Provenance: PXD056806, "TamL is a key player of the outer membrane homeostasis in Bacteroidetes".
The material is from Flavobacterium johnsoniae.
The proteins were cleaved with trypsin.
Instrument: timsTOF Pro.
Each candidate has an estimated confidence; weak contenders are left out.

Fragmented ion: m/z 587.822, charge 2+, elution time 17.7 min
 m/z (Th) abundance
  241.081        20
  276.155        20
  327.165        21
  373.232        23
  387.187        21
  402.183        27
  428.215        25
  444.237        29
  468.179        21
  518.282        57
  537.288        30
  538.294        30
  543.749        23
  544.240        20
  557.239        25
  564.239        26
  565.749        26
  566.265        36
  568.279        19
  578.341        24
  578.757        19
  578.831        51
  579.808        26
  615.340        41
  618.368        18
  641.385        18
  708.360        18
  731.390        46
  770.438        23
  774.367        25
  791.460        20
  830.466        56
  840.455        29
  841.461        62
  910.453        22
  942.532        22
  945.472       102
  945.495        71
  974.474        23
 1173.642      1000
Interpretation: TKDVNVLEEK
P(correct): 0.99
Mods: none; Intensity explained: 17%; Bonds covered: 7 of 9; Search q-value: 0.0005; Source protein: ATP-binding protein (Fjoh_3012, A5FFI7); Protein positions: 1038-1047; Protein's organism: Flavobacterium johnsoniae; Measured neutral mass: 1173.629 Da; Order taken from the database: N5-V6, E9-K10
Ions assigned: 276.155 y2, 327.165 b3-H2O, 387.187 y3-H2O, 444.237 b4, 518.282 y4, 537.288 y9^2, 731.390 y6, 770.438 b7, 830.466 y7, 945.495 y8